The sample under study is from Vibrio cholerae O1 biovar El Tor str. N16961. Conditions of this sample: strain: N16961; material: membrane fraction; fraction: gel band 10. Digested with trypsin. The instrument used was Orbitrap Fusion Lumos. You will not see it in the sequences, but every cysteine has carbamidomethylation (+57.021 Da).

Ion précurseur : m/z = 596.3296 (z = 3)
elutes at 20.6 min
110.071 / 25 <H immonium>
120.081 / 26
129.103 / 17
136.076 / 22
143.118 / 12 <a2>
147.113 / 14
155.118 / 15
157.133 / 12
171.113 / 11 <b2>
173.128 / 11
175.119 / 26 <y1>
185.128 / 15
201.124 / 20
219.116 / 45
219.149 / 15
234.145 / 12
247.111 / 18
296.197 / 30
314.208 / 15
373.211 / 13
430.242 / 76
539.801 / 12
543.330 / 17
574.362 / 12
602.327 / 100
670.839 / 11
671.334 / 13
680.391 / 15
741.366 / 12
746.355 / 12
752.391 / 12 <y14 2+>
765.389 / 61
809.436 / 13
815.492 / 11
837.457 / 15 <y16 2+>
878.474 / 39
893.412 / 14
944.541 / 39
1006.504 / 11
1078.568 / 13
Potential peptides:
1. LGLASHLM[+15.9949]LNGPAHIAR (fairly confident, 90%)
Calculated mass: 1785.9672 Da
Matched intensity: 11%
Backbone bonds with an ion: 4 of 16
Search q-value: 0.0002
Neutral mass: 1785.967 Da
Stretches of unproven order: A4-A16